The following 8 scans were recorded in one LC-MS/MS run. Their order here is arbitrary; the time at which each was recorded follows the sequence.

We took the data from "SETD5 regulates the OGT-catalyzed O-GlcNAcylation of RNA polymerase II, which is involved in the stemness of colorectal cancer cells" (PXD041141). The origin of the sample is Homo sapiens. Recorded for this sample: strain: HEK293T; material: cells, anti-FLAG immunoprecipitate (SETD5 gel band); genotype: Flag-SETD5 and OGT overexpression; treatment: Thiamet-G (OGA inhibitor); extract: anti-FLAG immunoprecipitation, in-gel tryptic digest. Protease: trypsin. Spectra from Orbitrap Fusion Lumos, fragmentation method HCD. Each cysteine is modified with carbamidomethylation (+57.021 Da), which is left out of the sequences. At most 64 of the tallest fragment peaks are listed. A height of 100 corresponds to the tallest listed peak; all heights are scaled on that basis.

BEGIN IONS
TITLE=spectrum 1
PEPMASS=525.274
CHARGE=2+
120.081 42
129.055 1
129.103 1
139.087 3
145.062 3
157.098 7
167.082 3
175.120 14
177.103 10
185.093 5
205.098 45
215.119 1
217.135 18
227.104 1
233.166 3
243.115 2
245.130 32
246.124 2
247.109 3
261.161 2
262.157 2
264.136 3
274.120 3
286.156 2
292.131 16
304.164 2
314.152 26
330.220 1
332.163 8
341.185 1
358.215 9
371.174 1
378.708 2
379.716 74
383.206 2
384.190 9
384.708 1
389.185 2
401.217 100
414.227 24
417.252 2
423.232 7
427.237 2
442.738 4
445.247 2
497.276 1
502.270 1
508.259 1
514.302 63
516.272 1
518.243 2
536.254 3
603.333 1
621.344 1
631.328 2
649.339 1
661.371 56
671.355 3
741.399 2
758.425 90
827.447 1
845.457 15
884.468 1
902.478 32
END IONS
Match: FGSPFIPER (confident, 99%)
Peak assignments: imm. F 120.08; internal GS 145.06; internal SP-CO 157.10; internal SP-H2O 167.08; y1 175.12; a2 177.10; internal SP 185.09; b2 205.10; internal PF-CO 217.14; internal PE 227.10; internal FI-CO 233.17; internal PF 245.13; internal FI 261.16; a3 264.14; b3-H2O 274.12; y2-H2O 286.16; b3 292.13; y2 304.16; internal SPF-H2O 314.15; internal SPF 332.16; internal PFI 358.22; b4-H2O 371.17; y6^2 379.72; y3-H2O 383.21; y3-NH3 384.19; b4 389.19; y3 401.22; y7-H2O^2 414.23; y7^2 423.23; y8-H2O^2 442.74; internal SPFI 445.25; y4-NH3 497.28; a5 508.26; y4 514.30; parent-H2O^2 516.27; b5-H2O 518.24; b5 536.25; a6 621.34; b6-H2O 631.33; b6 649.34; y5 661.37; y6-NH3 741.40; y6 758.43; y7-H2O 827.45; y7 845.46; y8-H2O 884.47; y8 902.48
Eluted at 29.7 min

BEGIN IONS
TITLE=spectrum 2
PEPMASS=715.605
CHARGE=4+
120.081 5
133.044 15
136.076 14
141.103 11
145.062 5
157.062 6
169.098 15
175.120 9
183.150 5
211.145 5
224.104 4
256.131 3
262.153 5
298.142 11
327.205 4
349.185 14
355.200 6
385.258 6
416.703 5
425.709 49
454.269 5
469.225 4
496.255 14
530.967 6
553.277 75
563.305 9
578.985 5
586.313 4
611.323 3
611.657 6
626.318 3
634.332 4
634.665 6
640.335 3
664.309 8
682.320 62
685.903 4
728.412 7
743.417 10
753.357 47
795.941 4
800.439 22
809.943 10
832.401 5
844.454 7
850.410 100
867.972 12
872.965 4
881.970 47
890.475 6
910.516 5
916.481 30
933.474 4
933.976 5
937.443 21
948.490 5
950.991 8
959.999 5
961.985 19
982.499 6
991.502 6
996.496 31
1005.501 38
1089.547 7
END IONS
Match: GSPLVGDRKPLHLDGGYCSPAEGFSSR (confident, 99%)
Peak assignments: imm. F 120.08; imm. C(cam) 133.04; imm. Y 136.08; internal PA-CO 141.10; b2 145.06; internal PA 169.10; y1 175.12; internal PL-CO 183.15; internal PL 211.15; b3-H2O 224.10; internal SPA 256.13; y2 262.15; internal PAE 298.14; a4 327.21; y3 349.19; b4 355.20; y8-H2O^2 416.70; y8^2 425.71; b5 454.27; y9^2 469.23; y4 496.26; y5 553.28; b7 626.32; y6-H2O 664.31; y6 682.32; b13^2 685.90; b14^2 743.42; y7 753.36; b16^2 800.44; y8-H2O 832.40; y8 850.41; b17-H2O^2 872.97; b17^2 881.97; b9 910.52; y9 937.44; b18^2 961.99; b19-H2O^2 996.50; b19^2 1005.50; b21^2 1089.55
Eluted at 26.3 min

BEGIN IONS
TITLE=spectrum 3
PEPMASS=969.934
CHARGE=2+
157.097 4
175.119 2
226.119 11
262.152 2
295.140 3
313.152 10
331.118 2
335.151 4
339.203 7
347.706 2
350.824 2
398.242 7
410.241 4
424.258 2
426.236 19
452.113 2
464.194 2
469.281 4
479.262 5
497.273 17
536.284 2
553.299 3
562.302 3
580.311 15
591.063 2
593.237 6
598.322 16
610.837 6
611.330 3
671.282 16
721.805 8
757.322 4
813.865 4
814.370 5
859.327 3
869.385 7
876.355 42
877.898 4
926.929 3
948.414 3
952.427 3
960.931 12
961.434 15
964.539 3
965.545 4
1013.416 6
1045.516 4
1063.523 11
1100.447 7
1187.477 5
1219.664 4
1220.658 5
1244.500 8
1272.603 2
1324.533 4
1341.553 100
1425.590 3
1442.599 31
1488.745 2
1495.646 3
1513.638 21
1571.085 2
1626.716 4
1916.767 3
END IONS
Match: SPQLATPGSSHPGEEECR (confident, 99%)
Peak assignments: a2 157.10; y1 175.12; internal PQ 226.12; b3-H2O 295.14; b3 313.15; y2 335.15; internal PQL 339.20; a4 398.24; internal PQLA 410.24; b4 426.24; y3 464.19; a5 469.28; b5-H2O 479.26; b5 497.27; b6-H2O 580.31; y4 593.24; b6 598.32; y12^2 671.28; y13^2 721.81; y14^2 757.32; y15^2 813.87; y15^2 isotope 814.37; y7-NH3 859.33; y16-NH3^2 869.39; y7 876.36; y16^2 877.90; parent-H2O^2 960.93; parent-H2O^2 isotope 961.43; y8 1013.42; b11-H2O 1045.52; b11 1063.52; y9 1100.45; y10 1187.48; y11 1244.50; y12-NH3 1324.53; y12 1341.55; y13 1442.60; y14 1513.64; y15 1626.72
Eluted at 14.4 min

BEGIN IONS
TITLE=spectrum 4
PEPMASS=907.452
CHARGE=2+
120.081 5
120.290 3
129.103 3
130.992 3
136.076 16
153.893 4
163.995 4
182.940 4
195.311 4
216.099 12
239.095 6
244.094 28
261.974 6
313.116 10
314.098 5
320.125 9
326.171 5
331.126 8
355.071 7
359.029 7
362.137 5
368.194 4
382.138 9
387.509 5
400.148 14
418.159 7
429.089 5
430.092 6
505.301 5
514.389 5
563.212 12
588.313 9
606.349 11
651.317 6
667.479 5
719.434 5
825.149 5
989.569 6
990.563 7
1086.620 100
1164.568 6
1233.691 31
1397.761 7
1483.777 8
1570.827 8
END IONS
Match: NESSYFPGNVLTSTAVK (confident, 99%)
Peak assignments: imm. F 120.08; y1-H2O 129.10; imm. Y 136.08; a2 216.10; b2 244.09; b3-H2O 313.12; b3-NH3 314.10; b3 331.13; internal PGNV 368.19; b4-H2O 400.15; b4 418.16; y5 505.30; b5-H2O 563.21; y6 606.35; y7 719.43; y10 989.57; y10 isotope 990.56; y11 1086.62; y12 1233.69; y14 1483.78; y15 1570.83
Eluted at 35.7 min

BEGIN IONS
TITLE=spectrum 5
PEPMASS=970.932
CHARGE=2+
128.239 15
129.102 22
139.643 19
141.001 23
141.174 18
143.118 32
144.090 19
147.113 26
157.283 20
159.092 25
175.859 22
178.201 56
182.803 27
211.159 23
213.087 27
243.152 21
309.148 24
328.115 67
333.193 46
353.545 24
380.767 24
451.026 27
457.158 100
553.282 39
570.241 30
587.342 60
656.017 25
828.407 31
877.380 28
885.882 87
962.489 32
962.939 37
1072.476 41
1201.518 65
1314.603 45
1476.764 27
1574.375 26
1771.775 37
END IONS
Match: GLPDDELEEDQFGYWK (confident, 99%)
Peak assignments: y1-H2O 129.10; a2 143.12; y1 147.11; imm. W 159.09; internal PDD 328.12; y2 333.19; internal PDDE 457.16; y4 553.28; internal PDDEL 570.24; y6 828.41; y14^2 885.88; y8 1072.48; y9 1201.52; y10 1314.60
Eluted at 40.4 min

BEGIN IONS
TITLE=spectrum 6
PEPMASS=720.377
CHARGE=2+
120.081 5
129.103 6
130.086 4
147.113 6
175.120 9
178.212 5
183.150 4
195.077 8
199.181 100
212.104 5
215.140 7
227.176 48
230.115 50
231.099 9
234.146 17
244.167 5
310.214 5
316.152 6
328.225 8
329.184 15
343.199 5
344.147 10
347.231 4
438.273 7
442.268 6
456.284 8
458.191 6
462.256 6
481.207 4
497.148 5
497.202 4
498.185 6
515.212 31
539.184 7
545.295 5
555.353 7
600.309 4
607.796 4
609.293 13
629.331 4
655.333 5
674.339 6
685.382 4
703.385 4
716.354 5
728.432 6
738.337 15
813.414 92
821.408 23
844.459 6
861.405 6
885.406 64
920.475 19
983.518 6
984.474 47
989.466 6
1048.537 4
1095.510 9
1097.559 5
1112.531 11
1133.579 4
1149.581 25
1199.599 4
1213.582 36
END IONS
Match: IITQVFEM(ox)DISK (confident, 99%)
Peak assignments: imm. F 120.08; y1-H2O 129.10; y1-NH3 130.09; y1 147.11; a2 199.18; internal TQ-H2O 212.10; internal IT 215.14; b2 227.18; internal TQ 230.12; y2 234.15; b3-H2O 310.21; internal DIS 316.15; b3 328.23; internal TQV 329.18; internal ITQ 343.20; y3 347.23; b4-H2O 438.27; internal ITQV 442.27; b4 456.28; y4 462.26; internal FEM(ox)D 539.18; y5-CH4SO 545.30; b5 555.35; y5 609.29; y6-CH4SO 674.34; y6 738.34; y7-CH4SO 821.41; y7 885.41; y8-CH4SO 920.48; y8 984.47; y9-CH4SO 1048.54; y9-NH3 1095.51; y9 1112.53; y10-CH4SO 1149.58; y10 1213.58
Eluted at 33.5 min

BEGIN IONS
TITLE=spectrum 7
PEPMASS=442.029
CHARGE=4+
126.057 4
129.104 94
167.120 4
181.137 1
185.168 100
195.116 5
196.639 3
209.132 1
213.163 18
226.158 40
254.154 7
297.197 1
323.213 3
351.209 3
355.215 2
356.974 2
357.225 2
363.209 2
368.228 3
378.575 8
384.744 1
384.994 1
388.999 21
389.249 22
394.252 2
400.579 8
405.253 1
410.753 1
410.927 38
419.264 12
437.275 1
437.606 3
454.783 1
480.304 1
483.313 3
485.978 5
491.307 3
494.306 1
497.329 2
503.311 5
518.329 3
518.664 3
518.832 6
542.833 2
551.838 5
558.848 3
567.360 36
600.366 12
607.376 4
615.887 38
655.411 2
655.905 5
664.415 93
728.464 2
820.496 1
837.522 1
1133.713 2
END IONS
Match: LVPKPPPAKPSRPRPK (confident, 99%)
Peak assignments: y1-H2O 129.10; internal PP-CO 167.12; a2 185.17; internal PP 195.12; b2 213.16; y2-H2O 226.16; internal PAK 297.20; internal PKP 323.21; internal PPPA 363.21; y10^3 378.58; y14^4 389.00; y14^4 isotope 389.25; internal PPAK 394.25; y7-NH3^2 410.75; y11^3 410.93; y7^2 419.26; y4-NH3 480.30; y8^2 483.31; y13^3 485.98; internal PPPAK 491.31; y4 497.33; y14^3 518.33; y14^3 isotope 518.66; y9^2 518.83; y10-NH3^2 558.85; y10^2 567.36; y11-NH3^2 607.38; y11^2 615.89; y12-H2O^2 655.41; y12-NH3^2 655.91; y12^2 664.42; y13^2 728.46; y7-NH3 820.50; y7 837.52; y10 1133.71
Eluted at 9.5 min

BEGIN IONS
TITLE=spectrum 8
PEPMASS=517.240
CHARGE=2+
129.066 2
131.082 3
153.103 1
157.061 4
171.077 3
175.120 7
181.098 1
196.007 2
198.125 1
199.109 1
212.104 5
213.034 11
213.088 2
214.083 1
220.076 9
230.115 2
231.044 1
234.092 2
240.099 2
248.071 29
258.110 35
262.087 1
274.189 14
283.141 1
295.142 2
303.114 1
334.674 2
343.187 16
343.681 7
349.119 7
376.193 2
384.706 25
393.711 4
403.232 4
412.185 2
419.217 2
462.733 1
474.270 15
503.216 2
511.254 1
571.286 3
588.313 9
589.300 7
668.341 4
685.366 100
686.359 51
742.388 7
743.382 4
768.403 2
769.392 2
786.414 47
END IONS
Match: SCTPNAEVR (confident, 99%)
Peak assignments: y1 175.12; internal TP-H2O 181.10; internal TP 199.11; internal PN 212.10; a2 220.08; internal CT-CO 234.09; b2 248.07; internal CT 262.09; y2 274.19; internal PNA 283.14; y6-NH3^2 334.67; y6^2 343.19; b3 349.12; y7-H2O^2 384.71; y7^2 393.71; y3 403.23; internal PNAE 412.19; y4 474.27; internal PNAEV 511.25; y5-NH3 571.29; y5 588.31; y6-NH3 668.34; y6 685.37; y7-H2O 768.40; y7-NH3 769.39; y7 786.41
Eluted at 10.1 min